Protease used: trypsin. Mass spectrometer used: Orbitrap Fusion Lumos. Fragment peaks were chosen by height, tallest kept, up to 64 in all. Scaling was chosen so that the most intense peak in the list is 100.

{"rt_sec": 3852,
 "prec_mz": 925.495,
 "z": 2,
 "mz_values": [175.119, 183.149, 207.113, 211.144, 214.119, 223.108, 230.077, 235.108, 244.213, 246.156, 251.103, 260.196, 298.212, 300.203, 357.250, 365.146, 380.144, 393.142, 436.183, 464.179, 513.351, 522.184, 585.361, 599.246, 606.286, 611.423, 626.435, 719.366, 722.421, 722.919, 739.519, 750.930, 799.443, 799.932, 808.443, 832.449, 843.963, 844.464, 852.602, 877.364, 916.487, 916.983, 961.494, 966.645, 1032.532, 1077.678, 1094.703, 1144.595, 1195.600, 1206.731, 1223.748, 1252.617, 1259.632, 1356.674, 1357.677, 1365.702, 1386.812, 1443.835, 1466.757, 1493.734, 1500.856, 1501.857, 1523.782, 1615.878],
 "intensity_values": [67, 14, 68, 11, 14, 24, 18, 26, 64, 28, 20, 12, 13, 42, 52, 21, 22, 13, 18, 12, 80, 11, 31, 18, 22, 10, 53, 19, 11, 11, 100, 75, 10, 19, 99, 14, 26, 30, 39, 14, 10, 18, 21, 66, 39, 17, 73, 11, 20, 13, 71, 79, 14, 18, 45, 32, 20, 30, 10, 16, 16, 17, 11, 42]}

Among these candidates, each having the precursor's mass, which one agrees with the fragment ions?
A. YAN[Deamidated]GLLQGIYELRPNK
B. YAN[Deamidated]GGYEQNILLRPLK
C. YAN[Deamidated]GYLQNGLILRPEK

B; YAN[Deamidated]GGYEQNILLRPLK. A count of matched b and y ions gives 8 for A, 20 for B and 8 for C.

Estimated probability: 99%
Annotated peaks:
m/z 739.519: y(6)
m/z 808.443: y(14)^2+
m/z 513.351: y(4)
m/z 750.930: y(13)^2+
m/z 1094.703: y(9)
m/z 1223.748: y(10)
m/z 207.113: a(2)
m/z 966.645: y(8)
m/z 626.435: y(5)
m/z 357.250: y(3)
m/z 1615.878: y(14)
m/z 852.602: y(7)
m/z 844.464: y(15)^2+ isotope
m/z 1443.835: y(12)
m/z 843.963: y(15)^2+
m/z 235.108: b(2)
m/z 1386.812: y(11)
m/z 799.932: y(14)-NH3^2+
m/z 230.077: int N[Deamidated]GG
m/z 916.983: p-NH3^2+
m/z 436.183: a(5)
m/z 1501.857: y(13) isotope
m/z 1077.678: y(9)-NH3
m/z 1493.734: b(13)
m/z 1500.856: y(13)
m/z 183.149: int PL-CO
m/z 1206.731: y(10)-NH3
m/z 393.142: int N[Deamidated]GGY
m/z 464.179: b(5)
m/z 260.196: y(2)
m/z 722.919: y(12)^2+ isotope
m/z 211.144: int PL
m/z 722.421: y(12)^2+
m/z 916.487: p-H2O^2+
m/z 799.443: y(14)-H2O^2+